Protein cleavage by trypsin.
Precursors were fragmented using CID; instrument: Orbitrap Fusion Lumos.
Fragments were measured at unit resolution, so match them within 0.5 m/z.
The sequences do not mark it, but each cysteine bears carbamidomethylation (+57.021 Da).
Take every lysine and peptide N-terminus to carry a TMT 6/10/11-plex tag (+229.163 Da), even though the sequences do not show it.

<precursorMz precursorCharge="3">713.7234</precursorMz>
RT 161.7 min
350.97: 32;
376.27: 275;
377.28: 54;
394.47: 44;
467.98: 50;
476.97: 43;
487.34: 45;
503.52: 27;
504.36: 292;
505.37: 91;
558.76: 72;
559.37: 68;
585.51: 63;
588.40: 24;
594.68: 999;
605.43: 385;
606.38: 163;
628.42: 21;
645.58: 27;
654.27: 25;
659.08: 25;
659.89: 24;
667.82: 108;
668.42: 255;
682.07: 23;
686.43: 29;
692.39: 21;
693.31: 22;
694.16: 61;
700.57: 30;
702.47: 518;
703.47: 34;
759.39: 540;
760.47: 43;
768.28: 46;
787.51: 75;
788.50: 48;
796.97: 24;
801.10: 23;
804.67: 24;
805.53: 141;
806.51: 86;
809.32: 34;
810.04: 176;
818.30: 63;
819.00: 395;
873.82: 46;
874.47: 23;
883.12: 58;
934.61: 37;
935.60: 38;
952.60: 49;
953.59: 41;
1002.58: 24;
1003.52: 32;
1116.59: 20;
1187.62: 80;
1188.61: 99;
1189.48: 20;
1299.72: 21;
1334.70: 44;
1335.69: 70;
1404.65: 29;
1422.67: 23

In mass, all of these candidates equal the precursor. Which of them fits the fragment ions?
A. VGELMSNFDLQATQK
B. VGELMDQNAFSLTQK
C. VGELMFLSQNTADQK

VGELMDQNAFSLTQK, labeled B.

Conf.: 99%
Explained peaks: {"y1": 376.27, "y1 isotope": 377.28, "y2": 504.36, "y2 isotope": 505.37, "b8 2+": 558.76, "y3-NH3": 588.40, "b9 2+": 594.68, "y3": 605.43, "y3 isotope": 606.38, "b4": 628.42, "b10 2+": 667.82, "y4-H2O": 700.57, "b11-H2O 2+": 702.47, "b5": 759.39, "b5 isotope": 760.47, "y5-H2O": 787.51, "y5": 805.53, "y5 isotope": 806.51, "b6": 874.47, "y6-H2O": 934.61, "y6-NH3": 935.60, "y6": 952.60, "b7": 1002.58, "b8": 1116.59, "b9": 1187.62, "b10": 1334.70, "b11-NH3": 1404.65}